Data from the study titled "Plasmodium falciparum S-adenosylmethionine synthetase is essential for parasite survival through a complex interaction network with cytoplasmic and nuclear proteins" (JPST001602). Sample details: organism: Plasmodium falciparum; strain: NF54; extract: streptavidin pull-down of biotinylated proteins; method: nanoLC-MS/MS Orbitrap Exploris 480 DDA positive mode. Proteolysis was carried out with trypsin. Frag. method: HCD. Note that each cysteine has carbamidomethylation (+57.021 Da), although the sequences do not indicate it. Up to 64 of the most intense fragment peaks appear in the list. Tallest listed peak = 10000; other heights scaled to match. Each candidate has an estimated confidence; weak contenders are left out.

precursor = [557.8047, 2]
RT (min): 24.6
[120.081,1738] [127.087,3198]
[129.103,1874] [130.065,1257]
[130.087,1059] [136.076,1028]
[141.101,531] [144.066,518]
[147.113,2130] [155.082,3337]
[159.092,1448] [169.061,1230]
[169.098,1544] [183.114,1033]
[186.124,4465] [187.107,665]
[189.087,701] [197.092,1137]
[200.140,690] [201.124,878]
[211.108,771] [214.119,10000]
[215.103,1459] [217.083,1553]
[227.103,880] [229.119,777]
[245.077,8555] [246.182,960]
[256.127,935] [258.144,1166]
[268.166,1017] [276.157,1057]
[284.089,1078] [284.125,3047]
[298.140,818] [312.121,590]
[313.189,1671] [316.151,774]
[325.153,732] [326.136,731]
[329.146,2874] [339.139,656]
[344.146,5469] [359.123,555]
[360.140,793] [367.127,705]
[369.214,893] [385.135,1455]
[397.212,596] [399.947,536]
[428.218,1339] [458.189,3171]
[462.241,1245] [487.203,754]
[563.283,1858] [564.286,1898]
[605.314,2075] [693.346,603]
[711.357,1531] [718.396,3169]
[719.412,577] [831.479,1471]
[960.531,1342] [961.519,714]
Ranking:
* GPEIITEEVK: 99%
Chemical formula: C49H83N11O18 | Monoisotopic mass: 1113.5918 Da | Mass error: +2.8 ppm | Intensity explained: 26% | Observed mass: 1113.595 Da
Labelled peaks:
  127.087 a2
  129.103 y1-H2O
  130.087 y1-NH3
  147.113 y1
  155.082 b2
  246.182 y2
  256.127 a3
  284.125 b3
  360.140 internal TEE
  369.214 a4
  397.212 b4
  605.314 y5
  718.396 y6
  831.479 y7
  960.531 y8